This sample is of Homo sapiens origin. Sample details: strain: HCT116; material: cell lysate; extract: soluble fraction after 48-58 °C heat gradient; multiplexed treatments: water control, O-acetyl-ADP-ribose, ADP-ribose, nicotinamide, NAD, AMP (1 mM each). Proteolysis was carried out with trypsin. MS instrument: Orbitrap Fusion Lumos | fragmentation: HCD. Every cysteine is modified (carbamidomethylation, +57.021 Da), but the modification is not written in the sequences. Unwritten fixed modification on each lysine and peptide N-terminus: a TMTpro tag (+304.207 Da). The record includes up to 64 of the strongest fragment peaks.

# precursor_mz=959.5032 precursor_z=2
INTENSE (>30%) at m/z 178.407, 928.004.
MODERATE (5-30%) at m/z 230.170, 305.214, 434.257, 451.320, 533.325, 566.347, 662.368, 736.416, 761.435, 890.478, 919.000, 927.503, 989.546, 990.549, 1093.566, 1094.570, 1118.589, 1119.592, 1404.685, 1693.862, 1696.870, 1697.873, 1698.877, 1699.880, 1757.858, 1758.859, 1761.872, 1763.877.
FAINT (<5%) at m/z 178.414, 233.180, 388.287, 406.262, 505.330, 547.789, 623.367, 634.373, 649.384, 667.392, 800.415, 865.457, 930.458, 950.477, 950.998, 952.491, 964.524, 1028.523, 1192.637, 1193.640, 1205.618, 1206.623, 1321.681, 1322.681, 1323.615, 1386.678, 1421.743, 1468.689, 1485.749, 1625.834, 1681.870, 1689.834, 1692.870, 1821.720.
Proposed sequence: EVEVEVESM[+15.9949]DK
How sure: confident
Modified residues: oxidation on M9; Formula: C69[13C]14H138N14[15N]4O30S; Calculated mass: 1916.9898 Da; Share of listed intensity explained: 34%; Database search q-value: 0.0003; Source protein: Staphylococcal nuclease domain-containing protein 1 (SND1, Q7KZF4); Protein positions: 593-603; Taxon: Homo sapiens; Neutral mass: 1916.992 Da; Stretches of unproven order: none
Peak assignments:
y1: 451.320
precursor-CH4SO++: 927.503
b1: 434.257
b3: 662.368
b5: 890.478
b6 13C: 990.549
b6: 989.546
b4: 761.435
b2: 533.325
b7: 1118.589
y2: 566.347
whole tag: 305.214
y4-CH4SO: 736.416
y7-CH4SO 13C: 1094.570
y7-CH4SO: 1093.566
y5-CH4SO: 865.457
b8 13C: 1206.623
y6-CH4SO: 964.524
y4: 800.415
a1: 406.262
y3-CH4SO: 649.384
b8: 1205.618
a2: 505.330
y8-CH4SO: 1192.637
a3: 634.373
y9-CH4SO: 1321.681
y6: 1028.523